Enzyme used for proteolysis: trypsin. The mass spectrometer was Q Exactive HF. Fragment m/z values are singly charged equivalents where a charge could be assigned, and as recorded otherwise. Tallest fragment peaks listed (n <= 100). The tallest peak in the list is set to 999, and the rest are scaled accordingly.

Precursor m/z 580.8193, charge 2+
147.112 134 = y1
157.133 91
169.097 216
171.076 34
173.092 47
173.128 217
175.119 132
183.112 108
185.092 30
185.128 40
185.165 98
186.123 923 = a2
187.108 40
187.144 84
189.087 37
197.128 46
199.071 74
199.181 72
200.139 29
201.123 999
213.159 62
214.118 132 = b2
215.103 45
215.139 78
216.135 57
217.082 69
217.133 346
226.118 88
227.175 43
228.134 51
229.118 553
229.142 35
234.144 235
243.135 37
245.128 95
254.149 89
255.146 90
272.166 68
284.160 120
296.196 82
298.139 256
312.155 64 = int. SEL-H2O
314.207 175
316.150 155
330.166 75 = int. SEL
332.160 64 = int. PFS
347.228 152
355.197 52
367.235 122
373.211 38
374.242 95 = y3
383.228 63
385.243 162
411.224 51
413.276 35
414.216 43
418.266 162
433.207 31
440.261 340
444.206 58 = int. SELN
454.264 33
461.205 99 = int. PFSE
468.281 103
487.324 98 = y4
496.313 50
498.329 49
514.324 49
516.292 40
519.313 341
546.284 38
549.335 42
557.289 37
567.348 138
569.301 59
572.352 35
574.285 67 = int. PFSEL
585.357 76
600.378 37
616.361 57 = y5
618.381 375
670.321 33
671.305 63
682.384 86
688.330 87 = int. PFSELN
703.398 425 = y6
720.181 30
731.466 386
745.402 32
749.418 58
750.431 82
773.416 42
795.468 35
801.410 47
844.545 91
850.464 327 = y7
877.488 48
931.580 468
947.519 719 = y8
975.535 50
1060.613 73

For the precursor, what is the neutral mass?
The neutral mass is 1159.624 Da, from (m/z − 1.00728) × 2.

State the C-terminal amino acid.
That is lysine (K).

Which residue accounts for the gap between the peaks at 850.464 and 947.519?
With a residue mass of 97.053, proline (P) matches the gap of 97.055.

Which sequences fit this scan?
NVPFSELNLK (near certain)

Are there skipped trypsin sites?
The peptide contains none.

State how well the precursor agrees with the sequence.
theoretical_mz=580.8191; error=+0.3 ppm.

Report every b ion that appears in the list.
b2.